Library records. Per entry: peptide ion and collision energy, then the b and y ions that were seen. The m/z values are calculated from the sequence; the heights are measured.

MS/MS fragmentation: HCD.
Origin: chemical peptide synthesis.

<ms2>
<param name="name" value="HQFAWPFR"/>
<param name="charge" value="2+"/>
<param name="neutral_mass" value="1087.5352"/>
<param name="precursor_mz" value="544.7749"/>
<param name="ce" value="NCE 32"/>
<mz>175.119 266.125 322.187 413.193 419.240 484.230 605.319 670.310 676.357 823.425 951.484</mz>
<abundance>110 410 10 50 250 50 130 60 260 1000 630</abundance>
<ann>"y1" "b2" "y2" "b3" "y3" "b4" "y4" "b5" "y5" "y6" "y7"</ann>
</ms2>

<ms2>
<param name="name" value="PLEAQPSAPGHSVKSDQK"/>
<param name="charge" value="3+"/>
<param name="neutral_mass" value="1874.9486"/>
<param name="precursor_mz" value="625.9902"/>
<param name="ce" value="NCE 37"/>
<mz>147.113 211.144 275.171 340.187 390.198 411.224 464.746 477.230 539.282 541.783 577.302 605.325 620.818 669.344 704.394 733.373 791.426 794.404 833.413 889.955 928.485 985.506 1082.559 1153.596 1240.628 1337.681</mz>
<abundance>160 930 340 760 100 460 140 280 370 640 220 310 100 900 190 100 460 30 40 40 170 160 1000 150 140 570</abundance>
<ann>"y1" "b2" "y2" "b3" "y3" "b4" "y8++" "y4" "b5" "y10++" "y11++" "y5" "y12++" "y13++" "y6" "y14++" "y7" "b8" "y16++" "y17++" "y8" "y9" "y10" "y11" "y12" "y13"</ann>
</ms2>

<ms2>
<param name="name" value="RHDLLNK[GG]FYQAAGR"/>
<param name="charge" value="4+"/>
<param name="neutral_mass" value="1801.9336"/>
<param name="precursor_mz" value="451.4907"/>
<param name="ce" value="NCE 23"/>
<mz>147.587 152.092 175.119 187.611 205.101 232.140 251.640 261.643 294.167 303.178 318.185 331.186 333.172 374.215 375.206 380.209 406.706 409.194 427.895 434.563 477.249 496.275 500.928 502.273 522.278 527.775 569.809 584.797 635.362 641.339 651.341 665.337 697.881 715.370 749.405 750.889 812.405</mz>
<abundance>20 20 20 40 140 140 40 260 40 450 170 20 40 1000 270 110 20 270 10 180 160 120 80 410 410 130 180 330 100 120 110 160 10 60 40 20 70</abundance>
<ann>"b2++" "y3++" "y1" "y4++" "b3++" "y2" "y5++" "b4++" "b2" "y3" "b5++" "b7+++" "y6++" "y4" "b6++" "b8+++" "y7++" "b3" "y10+++" "b9+++" "b10+++" "b7++" "b11+++" "y5" "b4" "y8++" "b8++" "y9++" "b5" "y10++" "b9++" "y6" "y11++" "b10++" "b6" "b11++" "y7"</ann>
</ms2>

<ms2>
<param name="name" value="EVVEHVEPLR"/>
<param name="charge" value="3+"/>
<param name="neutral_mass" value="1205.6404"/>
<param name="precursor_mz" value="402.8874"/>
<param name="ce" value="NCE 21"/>
<mz>175.119 193.132 229.118 297.648 375.716 385.256 440.238 489.772 514.298 539.306 594.288 613.367 750.426</mz>
<abundance>30 30 40 40 280 250 520 1000 70 30 30 90 20</abundance>
<ann>"y1" "y3++" "b2" "b5++" "y6++" "y3" "y7++" "y8++" "y4" "y9++" "b5" "y5" "y6"</ann>
</ms2>

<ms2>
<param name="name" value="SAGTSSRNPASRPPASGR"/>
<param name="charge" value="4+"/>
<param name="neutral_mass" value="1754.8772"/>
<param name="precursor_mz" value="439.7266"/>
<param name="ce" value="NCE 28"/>
<mz>159.076 332.518 414.228 451.576 480.587 498.273 514.269 527.929 533.277 556.956 584.315</mz>
<abundance>80 10 20 20 90 30 80 80 1000 110 40</abundance>
<ann>"b2" "y10+++" "y8++" "y13+++" "y14+++" "y10++" "y15+++" "b17+++" "y16+++" "y17+++" "y6"</ann>
</ms2>

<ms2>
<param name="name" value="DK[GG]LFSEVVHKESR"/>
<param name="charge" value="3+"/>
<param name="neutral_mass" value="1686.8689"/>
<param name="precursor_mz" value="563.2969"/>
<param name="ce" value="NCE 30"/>
<mz>175.119 262.151 328.677 358.172 378.212 391.194 427.746 471.256 492.267 519.289 535.783 609.317 618.325 656.347 665.859 755.416 834.399 854.484 933.468 983.527 1070.559 1217.627</mz>
<abundance>30 90 80 100 40 40 60 110 50 150 280 800 30 200 1000 120 30 30 30 30 50 20</abundance>
<ann>"y1" "y2" "y5++" "b2" "y6++" "y3" "y7++" "b3" "y8++" "y4" "y9++" "y10++" "b4" "y5" "y11++" "y6" "b6" "y7" "b7" "y8" "y9" "y10"</ann>
</ms2>

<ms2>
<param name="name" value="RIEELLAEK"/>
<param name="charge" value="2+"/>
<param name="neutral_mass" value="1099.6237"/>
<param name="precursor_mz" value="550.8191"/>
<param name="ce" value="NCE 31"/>
<mz>147.113 276.155 321.184 347.193 377.727 399.235 413.245 460.277 528.278 573.361 641.362 702.403 754.446 825.483 831.446 944.530 954.525</mz>
<abundance>650 310 40 350 80 70 40 80 270 60 720 10 820 1000 30 40 930</abundance>
<ann>"y1" "y2" "b5++" "y3" "b6++" "b3" "b7++" "y4" "b4" "y5" "b5" "y6" "b6" "b7" "y7" "y8" "b8"</ann>
</ms2>

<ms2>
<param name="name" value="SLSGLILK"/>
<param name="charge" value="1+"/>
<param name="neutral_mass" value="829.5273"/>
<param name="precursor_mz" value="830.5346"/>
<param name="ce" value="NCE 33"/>
<mz>147.113 201.123 260.197 288.155 345.177 373.281 458.261 486.365 571.345 630.419 684.429</mz>
<abundance>202 202 394 64 447 447 1000 74 362 266 53</abundance>
<ann>"y1" "b2" "y2" "b3" "b4" "y3" "b5" "y4" "b6" "y6" "b7"</ann>
</ms2>

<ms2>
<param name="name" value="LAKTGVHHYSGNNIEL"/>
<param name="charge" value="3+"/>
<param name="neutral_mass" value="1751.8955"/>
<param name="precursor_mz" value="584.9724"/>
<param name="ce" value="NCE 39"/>
<mz>132.102 185.128 261.145 313.223 414.271 422.743 471.293 504.275 547.791 570.361 576.301 633.323 690.344 707.420 844.479 1007.542 1265.639 1379.682</mz>
<abundance>1000 273 127 109 218 127 36 218 109 109 182 563 563 218 146 73 36 55</abundance>
<ann>"y1" "b2" "y2" "b3" "b4" "b8++" "b5" "b9++" "b10++" "b6" "b11++" "b12++" "b13++" "b7" "b8" "b9" "b12" "b13"</ann>
</ms2>

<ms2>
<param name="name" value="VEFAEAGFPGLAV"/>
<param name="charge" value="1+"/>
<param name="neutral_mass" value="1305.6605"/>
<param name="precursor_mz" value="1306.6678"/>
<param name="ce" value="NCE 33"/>
<mz>189.123 229.118 302.207 359.229 376.187 447.224 456.282 576.266 603.350 647.304 704.325 851.393</mz>
<abundance>40 170 40 20 170 90 1000 50 100 40 150 30</abundance>
<ann>"y2" "b2" "y3" "y4" "b3" "b4" "y5" "b5" "y6" "b6" "b7" "b8"</ann>
</ms2>

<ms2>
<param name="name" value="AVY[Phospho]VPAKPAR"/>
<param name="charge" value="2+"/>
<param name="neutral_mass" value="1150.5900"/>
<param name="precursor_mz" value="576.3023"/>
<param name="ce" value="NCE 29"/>
<mz>171.113 175.119 320.200 343.209 369.735 414.142 471.304 491.250 513.211 540.784 542.341 610.264 639.394 738.462 981.492</mz>
<abundance>80 30 90 140 20 590 50 160 240 70 40 10 1000 140 210</abundance>
<ann>"b2" "y1" "y6++" "y3" "y7++" "b3" "y4" "y8++" "b4" "y9++" "y5" "b5" "y6" "y7" "y8"</ann>
</ms2>

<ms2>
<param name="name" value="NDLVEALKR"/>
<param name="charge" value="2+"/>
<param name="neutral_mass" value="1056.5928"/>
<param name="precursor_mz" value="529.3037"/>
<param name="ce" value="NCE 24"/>
<mz>230.077 343.161 414.769 442.230 472.282 487.335 616.378 715.446 828.530</mz>
<abundance>500 833 667 167 167 167 1000 1000 333</abundance>
<ann>"b2" "b3" "y7++" "b4" "y8++" "y4" "y5" "y6" "y7"</ann>
</ms2>

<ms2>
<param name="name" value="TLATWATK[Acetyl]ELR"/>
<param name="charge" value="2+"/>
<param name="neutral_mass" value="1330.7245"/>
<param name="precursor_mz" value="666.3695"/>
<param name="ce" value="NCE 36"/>
<mz>175.119 215.139 286.176 288.203 387.224 417.246 473.261 587.351 688.399 759.436 945.515 1046.563 1117.600</mz>
<abundance>170 800 240 210 50 80 20 160 500 1000 730 610 760</abundance>
<ann>"y1" "b2" "b3" "y2" "b4" "y3" "y7++" "y4" "y5" "y6" "y7" "y8" "y9"</ann>
</ms2>